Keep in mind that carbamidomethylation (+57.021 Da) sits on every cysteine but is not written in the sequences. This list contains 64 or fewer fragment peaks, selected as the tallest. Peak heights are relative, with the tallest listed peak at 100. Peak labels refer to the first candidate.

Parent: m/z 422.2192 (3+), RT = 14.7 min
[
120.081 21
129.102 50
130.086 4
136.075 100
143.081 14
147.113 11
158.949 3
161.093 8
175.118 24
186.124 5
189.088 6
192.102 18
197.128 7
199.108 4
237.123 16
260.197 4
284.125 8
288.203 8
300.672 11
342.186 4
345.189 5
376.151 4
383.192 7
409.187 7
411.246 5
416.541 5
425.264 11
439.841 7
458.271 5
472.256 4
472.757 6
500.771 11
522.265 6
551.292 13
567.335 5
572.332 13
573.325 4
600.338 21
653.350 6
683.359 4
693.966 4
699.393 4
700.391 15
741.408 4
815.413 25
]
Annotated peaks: 175.118 -> y1, 288.203 -> y2, 425.264 -> y3, 572.332 -> y4, 700.391 -> y5, 815.413 -> y6, 472.256 -> y7^2, 500.771 -> y8^2, 551.292 -> y9^2, 683.359 -> y5-NH3, 342.186 -> y5-NH3^2, 237.123 -> a2, 416.541 -> p-NH3^3, 186.124 -> internal GK, 120.081 -> F immonium, 136.075 -> Y immonium
Match: YTGKDQFHIR [near certain, 99%]
Elemental formula: C57H85N17O16
Monoisotopic mass: 1263.6360 Da
Error: -0.2 ppm
Cleavages seen: 9 of 9
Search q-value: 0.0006
Precursor neutral mass: 1263.636 Da

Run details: Protease: trypsin. Note that the instrument was Q Exactive HF.